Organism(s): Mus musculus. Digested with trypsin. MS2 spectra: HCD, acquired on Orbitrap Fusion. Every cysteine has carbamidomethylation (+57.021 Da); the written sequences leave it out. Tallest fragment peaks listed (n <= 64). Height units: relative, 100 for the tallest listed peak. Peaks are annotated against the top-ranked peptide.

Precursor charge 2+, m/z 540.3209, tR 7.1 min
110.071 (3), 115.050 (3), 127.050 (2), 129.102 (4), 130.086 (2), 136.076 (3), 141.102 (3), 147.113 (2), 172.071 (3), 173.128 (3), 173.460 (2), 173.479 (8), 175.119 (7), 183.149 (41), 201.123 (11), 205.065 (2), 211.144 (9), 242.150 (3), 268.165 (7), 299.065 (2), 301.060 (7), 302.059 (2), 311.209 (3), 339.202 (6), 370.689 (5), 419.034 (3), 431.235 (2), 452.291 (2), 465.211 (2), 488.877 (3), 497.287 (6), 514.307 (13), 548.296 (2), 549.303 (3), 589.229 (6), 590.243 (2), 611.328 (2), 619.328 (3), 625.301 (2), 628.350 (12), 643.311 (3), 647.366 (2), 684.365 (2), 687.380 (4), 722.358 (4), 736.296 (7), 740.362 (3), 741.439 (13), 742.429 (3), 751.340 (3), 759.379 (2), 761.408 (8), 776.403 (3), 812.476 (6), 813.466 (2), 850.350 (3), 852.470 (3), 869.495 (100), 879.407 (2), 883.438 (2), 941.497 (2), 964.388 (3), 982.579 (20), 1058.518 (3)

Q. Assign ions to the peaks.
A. 175.119 = y1 | 514.307 = y3 | 628.350 = y4 | 741.439 = y5 | 812.476 = y6 | 869.495 = y7 | 982.579 = y8 | 211.144 = b2 | 268.165 = b3 | 339.202 = b4 | 452.291 = b5 | 497.287 = y3-NH3 | 611.328 = y4-NH3 | 852.470 = y7-NH3 | 549.303 = b6-NH3 | 183.149 = a2 | 311.209 = a4 | 242.150 = internal-IGA

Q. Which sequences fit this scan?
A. PIGALNPK(gg)R (confidence 0.99)